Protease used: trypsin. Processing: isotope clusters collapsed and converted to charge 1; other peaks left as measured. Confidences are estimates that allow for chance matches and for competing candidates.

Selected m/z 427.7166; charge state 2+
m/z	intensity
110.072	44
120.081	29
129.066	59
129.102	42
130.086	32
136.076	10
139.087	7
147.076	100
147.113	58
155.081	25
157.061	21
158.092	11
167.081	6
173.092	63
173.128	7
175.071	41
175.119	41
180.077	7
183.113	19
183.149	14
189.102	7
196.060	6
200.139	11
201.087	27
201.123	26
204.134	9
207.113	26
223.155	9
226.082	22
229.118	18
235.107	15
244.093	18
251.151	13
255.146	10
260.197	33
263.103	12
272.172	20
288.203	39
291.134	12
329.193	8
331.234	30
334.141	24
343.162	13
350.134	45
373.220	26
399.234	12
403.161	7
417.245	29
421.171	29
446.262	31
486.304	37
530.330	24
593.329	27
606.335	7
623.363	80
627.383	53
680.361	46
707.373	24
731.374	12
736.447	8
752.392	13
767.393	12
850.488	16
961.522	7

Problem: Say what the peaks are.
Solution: 147.113 is y_1 +K, 260.197 is y_2 +L, 331.234 is y_3 +A, 446.262 is y_4 +D, 593.329 is y_5 +F, 680.361 is y_6 +S, 767.393 is y_7 +S, 175.071 is b_2 +SS, 129.102 is y_1-H2O, 130.086 is y_1-NH3, 157.061 is b_2-H2O, 244.093 is b_3-H2O, 147.076 is a_2, 334.141 is int. FDA, 350.134 is int. SFD, 421.171 is int. SFDA, 120.081 is immonium F

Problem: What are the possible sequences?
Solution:
  SSSFDALK (almost certain)

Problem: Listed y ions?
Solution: y1, y2, y3, y4, y5, y6 and y7.

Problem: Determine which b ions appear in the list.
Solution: b2.